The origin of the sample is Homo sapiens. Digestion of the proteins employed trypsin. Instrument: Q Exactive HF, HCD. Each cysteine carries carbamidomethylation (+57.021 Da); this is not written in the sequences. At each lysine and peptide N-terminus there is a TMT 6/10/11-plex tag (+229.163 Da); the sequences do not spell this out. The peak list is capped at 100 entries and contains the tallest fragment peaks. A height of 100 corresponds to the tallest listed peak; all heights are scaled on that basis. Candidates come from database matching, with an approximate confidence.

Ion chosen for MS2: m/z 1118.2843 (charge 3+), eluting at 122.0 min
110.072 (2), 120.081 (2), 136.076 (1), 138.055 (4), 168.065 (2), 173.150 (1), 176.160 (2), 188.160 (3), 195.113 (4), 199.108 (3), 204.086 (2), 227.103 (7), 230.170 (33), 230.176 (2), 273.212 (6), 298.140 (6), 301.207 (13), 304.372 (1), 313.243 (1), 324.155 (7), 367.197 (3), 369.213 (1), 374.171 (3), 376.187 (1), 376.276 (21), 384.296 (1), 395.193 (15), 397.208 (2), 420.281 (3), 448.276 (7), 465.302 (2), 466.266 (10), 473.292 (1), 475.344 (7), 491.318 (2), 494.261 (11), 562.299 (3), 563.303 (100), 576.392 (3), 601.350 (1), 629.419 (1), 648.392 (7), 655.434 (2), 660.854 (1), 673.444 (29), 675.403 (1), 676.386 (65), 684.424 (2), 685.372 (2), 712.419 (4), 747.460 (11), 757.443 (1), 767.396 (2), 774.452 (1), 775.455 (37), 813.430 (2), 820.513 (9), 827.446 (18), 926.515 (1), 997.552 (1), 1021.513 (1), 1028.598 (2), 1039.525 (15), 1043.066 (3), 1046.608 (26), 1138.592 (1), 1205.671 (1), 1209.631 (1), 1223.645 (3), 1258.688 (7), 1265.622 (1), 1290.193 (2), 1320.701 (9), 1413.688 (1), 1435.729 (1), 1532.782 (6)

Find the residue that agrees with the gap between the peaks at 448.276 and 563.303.
With a residue mass of 115.027, aspartate (D) matches the gap of 115.027.

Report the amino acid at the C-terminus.
K (lysine).

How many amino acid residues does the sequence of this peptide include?
Number of residues: 24.

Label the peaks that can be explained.
376.276 y1, 475.344 y2, 576.392 y3, 673.444 y4, 820.513 y5, 1046.608 y7, 1258.688 y9, 1043.066 y14(2+), 301.207 b1, 448.276 b2, 563.303 b3, 676.386 b4, 775.455 b5, 655.434 y4-H2O, 1028.598 y7-H2O, 757.443 b5-H2O, 273.212 a1, 420.281 a2, 648.392 a4, 747.460 a5, 195.113 internal-PP, 199.108 internal-PT, 227.103 internal-PE, 298.140 internal-PEA, 324.155 internal-PPE, 374.171 internal-PEF, 376.187 internal-FDL, 395.193 internal-PPEA, 397.208 internal-PEAV, 473.292 internal-KD, 494.261 internal-PPEAV, 601.350 internal-QKD, 685.372 internal-KDPD, 712.419 internal-PEQK, 827.446 internal-PEQKD, 120.081 immonium F, 230.170 cleaved tag

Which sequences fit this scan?
AFDLVPPEAVPEQKDPDPEFPTVK (0.99)

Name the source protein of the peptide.
Phosphopentomutase (PGM2, Q96G03), residues 269 to 292.

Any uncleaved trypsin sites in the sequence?
1 (after K14).